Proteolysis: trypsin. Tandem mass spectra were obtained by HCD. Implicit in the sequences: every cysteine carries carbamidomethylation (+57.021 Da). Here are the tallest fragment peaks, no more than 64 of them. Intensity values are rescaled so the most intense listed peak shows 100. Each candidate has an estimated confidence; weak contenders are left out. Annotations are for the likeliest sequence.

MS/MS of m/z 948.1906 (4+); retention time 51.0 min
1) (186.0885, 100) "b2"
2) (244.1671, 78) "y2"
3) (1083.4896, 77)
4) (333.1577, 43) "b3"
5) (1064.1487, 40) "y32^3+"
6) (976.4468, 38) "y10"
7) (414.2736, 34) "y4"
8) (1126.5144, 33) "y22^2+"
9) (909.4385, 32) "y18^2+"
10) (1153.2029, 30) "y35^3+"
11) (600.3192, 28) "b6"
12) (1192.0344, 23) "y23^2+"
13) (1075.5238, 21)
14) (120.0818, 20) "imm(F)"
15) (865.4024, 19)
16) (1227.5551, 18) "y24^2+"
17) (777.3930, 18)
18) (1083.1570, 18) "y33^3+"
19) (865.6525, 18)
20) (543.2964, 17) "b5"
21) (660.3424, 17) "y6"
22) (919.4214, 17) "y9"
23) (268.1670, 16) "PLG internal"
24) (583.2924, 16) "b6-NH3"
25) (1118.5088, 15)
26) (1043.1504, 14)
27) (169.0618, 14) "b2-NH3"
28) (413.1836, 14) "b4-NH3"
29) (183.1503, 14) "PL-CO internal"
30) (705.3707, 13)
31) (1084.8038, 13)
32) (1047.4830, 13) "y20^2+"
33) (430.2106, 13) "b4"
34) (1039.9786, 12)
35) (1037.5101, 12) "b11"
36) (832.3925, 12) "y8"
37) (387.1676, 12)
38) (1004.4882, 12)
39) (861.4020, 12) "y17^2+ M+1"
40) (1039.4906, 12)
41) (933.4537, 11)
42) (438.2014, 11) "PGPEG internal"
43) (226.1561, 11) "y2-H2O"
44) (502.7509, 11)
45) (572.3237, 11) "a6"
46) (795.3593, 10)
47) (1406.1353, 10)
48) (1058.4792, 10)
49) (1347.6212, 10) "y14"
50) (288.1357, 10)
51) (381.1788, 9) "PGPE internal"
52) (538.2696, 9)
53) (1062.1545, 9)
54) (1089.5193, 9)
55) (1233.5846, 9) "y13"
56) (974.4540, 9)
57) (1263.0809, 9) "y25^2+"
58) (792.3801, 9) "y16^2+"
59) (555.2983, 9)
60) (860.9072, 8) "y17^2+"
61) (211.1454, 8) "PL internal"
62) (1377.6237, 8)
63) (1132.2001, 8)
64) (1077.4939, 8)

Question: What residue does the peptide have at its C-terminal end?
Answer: The residue is lysine (K).

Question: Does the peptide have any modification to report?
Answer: Yes, namely oxidation on M19.

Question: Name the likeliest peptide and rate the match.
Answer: ANFPLGPGPEGPMAAMSAM[Oxidation]EPHHVNGSLGSGDMDGLPK
Probability: 85%
Also possible: ANFPLGPGPEGPMAAM[Oxidation]SAMEPHHVNGSLGSGDMDGLPK (15%)
Positional isomers that this scan does not fully resolve.